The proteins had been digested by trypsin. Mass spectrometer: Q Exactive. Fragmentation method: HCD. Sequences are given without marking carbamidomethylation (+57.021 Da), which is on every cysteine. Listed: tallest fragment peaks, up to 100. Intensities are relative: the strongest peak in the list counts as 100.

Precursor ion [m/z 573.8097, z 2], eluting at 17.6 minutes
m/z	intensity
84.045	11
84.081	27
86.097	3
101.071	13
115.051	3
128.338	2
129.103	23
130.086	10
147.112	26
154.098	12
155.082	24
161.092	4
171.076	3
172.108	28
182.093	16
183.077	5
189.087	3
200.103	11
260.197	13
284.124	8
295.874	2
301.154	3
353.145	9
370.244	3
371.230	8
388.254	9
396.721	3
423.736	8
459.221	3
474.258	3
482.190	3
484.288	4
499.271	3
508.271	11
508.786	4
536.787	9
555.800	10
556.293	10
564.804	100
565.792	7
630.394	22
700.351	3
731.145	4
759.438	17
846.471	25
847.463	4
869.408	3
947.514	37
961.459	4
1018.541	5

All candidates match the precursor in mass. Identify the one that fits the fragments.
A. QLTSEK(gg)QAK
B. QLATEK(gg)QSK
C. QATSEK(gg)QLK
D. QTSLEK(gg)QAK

Answer: C
Per candidate, the matched b and y ions number 2 for A, 2 for B, 12 for C and 2 for D.

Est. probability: 99%
Explained peaks: 84.045 [Imm-E-H2O], 84.081 [Imm-K-NH3], 86.097 [Imm-L/I], 101.071 [a1], 129.103 [y1-H2O], 130.086 [y1-NH3], 147.112 [y1], 161.092 [internal TS-CO], 171.076 [internal TS-H2O], 172.108 [a2], 182.093 [b2-H2O], 183.077 [b2-NH3], 189.087 [internal TS], 200.103 [b2], 260.197 [y2], 284.124 [b3-NH3], 301.154 [b3], 370.244 [y3-H2O], 371.230 [y3-NH3], 388.254 [y3], 423.736 [y6++], 459.221 [internal SEK(gg)], 474.258 [y7++], 484.288 [internal K(gg)QL], 564.804 [parent-H2O++], 630.394 [y4], 759.438 [y5], 846.471 [y6], 869.408 [b7-H2O], 947.514 [y7], 1018.541 [y8]